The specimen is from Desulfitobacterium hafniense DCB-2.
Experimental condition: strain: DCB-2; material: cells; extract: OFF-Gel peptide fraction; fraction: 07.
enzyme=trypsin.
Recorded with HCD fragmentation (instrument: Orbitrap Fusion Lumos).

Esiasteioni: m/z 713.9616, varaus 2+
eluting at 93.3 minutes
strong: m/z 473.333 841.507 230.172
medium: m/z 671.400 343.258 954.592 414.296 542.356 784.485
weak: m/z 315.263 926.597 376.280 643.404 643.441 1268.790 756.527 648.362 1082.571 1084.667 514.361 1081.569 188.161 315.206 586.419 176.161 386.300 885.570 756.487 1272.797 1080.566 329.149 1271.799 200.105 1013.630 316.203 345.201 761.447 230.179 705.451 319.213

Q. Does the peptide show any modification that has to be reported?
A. Reportable modification: yes; a TMT 6/10/11-plex tag on the N-terminus and a TMT 6/10/11-plex tag on K9.

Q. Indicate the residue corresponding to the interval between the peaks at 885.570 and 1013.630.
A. The residue mass of glutamine (Q) is 128.059, which matches the gap of 128.060.

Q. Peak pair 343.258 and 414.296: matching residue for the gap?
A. The residue matching the gap of 71.038 is alanine (A), residue mass 71.037.

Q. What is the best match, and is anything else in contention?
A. [TMT6plex]-LAQELGIPK[TMT6plex] - almost certain

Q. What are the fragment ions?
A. 473.333 y2, 841.507 b6, 230.172 tag ion, 671.400 b4, 343.258 b1, 954.592 b7, 414.296 b2, 542.356 b3, 784.485 b5, 315.263 a1, 926.597 a7, 376.280 y1, 643.404 a4, 643.441 y4, 756.527 y5, 1084.667 y8, 514.361 a3, 586.419 y3, 386.300 a2, 885.570 y6, 756.487 a5, 329.149 int(AQE), 200.105 int(AQ), 1013.630 y7, 705.451 p-NH3^2+

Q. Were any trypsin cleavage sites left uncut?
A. There are none.

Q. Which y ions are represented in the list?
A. y1, y2, y3, y4, y5, y6, y7 and y8.

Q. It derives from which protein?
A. Cobyrinic acid ac-diamide synthase (Dhaf_2799, B8FXA4), residues 177 to 185.

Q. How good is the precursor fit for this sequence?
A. Expected m/z 713.9553; deviation +8.8 ppm.